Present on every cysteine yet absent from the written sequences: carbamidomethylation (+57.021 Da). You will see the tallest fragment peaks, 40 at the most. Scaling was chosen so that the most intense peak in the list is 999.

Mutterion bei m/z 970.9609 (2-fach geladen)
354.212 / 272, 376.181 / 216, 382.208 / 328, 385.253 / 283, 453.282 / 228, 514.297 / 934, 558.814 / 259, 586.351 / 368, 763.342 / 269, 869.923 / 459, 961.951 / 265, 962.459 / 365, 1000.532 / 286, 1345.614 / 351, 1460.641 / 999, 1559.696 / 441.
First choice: AGGPVVDDDDDKKDEPIR (0.90)
Mods: none
Chemical formula: C80H129N23O33
Theoretical neutral mass: 1939.9123 Da
Precursor error: -2.6 ppm
Bond coverage: 6 of 17
Protein match: AAA+ ATPase domain-containing protein (PANT1444_LOCUS8065, A0A7S0EFJ1)
Protein positions: 2-19
Organism: Phaeocystis antarctica
Measured neutral mass: 1939.907 Da
Peak assignments:
354.212,a(5)+
382.208,b(5)+
385.253,y(3)+
514.297,y(4)+
869.923,y(15)-NH3++
961.951,precursor-H2O++
962.459,precursor-NH3++
1000.532,y(8)+
1345.614,y(11)+
1460.641,y(12)+
1559.696,y(13)+

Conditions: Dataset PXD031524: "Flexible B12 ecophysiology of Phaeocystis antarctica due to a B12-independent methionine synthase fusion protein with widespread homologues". The sample comes from Phaeocystis antarctica. Proteins were proteolysed with trypsin. Instrument | Q Exactive.